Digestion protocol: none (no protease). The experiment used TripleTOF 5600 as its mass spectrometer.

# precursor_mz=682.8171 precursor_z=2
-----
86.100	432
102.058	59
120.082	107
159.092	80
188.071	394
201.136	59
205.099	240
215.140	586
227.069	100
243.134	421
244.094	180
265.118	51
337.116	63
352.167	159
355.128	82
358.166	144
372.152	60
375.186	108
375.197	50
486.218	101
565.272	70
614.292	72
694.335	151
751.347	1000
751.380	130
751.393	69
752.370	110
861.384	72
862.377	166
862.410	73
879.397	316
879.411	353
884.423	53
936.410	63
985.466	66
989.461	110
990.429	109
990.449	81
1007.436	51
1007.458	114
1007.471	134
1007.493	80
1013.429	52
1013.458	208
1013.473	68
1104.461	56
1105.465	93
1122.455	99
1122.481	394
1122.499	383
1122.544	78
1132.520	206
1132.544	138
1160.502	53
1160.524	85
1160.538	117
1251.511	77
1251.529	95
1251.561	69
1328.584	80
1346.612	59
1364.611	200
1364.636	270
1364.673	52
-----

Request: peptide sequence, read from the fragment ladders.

The precursor ion (m/z 682.8171, charge 2+) has a neutral mass of 1363.620 Da.

y series | from C-terminus | start H2O + H+ (19.018):
y1 205.099: +186.081 = W
y2 352.167: +147.068 = F
y? 694.335: +342.168 = a gap consistent with R + W
y? 751.347: +57.012 = G
y? 879.411: +128.064 = Q
y? 1007.471: +128.060 = Q
y? 1122.499: +115.028 = D
y? 1251.529: +129.030 = E
MH+ exceeds the last y ion by 113.10, corresponding to L/I

b series, reading in from the N-terminus, initial value a proton (1.007):
b2 243.134: +242.127 = a gap consistent with E + L/I, or K + N
b3 358.166: +115.032 = D
b4 486.218: +128.052 = Q
b? 884.423: +398.205 = a gap of unknown composition
b? 1013.458: +129.035 = E
b? 1160.538: +147.080 = F
Delta mass, final b ion to full peptide (MH+ minus water): 186.08 = W

Between the cleavages of b 884.423 and y 694.335, by the precursor mass: 213.12 = a gap consistent with G + R, or N + V

Result: LEDQQG{213.12}EFW, incomplete where a mass is shown. L = Leu or Ile.

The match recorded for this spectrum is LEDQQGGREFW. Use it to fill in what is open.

The gap of 213.12 is GR, calculated 213.123.
Whole peptide: calculated 1363.616 Da, measured 1363.620.

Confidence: near certain, 99%
Peak labels: immonium F = 120.082, immonium W = 159.092, y1 = 205.099, a2 = 215.140, b2 = 243.134, int(DQ) = 244.094, y2 = 352.167, b3 = 358.166, int(DQQ) = 372.152, b4 = 486.218, y5 = 694.335, y6 = 751.347, y7-H2O = 861.384, y7-NH3 = 862.377, y7 = 879.411, b8 = 884.423, a9 = 985.466, y8-H2O = 989.461, y8-NH3 = 990.449, y8 = 1007.471, b9 = 1013.458, y9-NH3 = 1105.465, y9 = 1122.499, a10 = 1132.544, b10 = 1160.538, y10 = 1251.529